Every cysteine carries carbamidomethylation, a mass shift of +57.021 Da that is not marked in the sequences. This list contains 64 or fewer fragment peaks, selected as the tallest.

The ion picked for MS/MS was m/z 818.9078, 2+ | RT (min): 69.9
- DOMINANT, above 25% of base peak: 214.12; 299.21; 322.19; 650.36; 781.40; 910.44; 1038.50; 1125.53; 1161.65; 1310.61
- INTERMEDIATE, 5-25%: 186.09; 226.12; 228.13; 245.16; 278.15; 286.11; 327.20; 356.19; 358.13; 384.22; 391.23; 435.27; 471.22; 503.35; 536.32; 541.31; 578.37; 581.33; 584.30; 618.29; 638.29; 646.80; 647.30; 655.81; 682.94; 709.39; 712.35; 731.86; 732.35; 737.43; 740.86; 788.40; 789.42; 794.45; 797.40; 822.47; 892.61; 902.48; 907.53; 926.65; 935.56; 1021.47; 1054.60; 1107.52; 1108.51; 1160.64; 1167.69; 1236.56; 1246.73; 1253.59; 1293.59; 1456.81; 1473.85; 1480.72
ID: [Carbamyl]-LGIGQSQEMNTLFR
Confidence: very high
Mods: carbamylation on the N-terminus
Formula: C69H113N21O23S
Calculated mass: 1635.8039 Da
Cleavages seen: 12 of 13
Peak annotations: 186.09: internal-GQ, 214.12: b2, 228.13: internal-GIG, 299.21: a3, 322.19: y2, 327.20: b3, 356.19: internal-GIGQ, 384.22: b4, 435.27: y3, 536.32: y4, 618.29: y10-H2O(2+), 646.80: y11-H2O(2+), 647.30: y11-NH3(2+), 650.36: y5, 655.81: y11(2+), 712.35: y12(2+), 731.86: y13-H2O(2+), 732.35: y13-NH3(2+), 740.86: y13(2+), 781.40: y6, 910.44: y7, 1021.47: y8-NH3, 1038.50: y8, 1107.52: y9-H2O, 1108.51: y9-NH3, 1125.53: y9, 1236.56: y10-NH3, 1253.59: y10, 1293.59: y11-NH3, 1310.61: y11, 1480.72: y13

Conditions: This sample is of Homo sapiens origin. Sample details: strain: BT-474; material: cultured breast cancer cells; extract: full proteome, hydrophilic strong anion exchange fractionation; fraction: 5. The peptides come from proteins digested with trypsin. Fragmentation by HCD.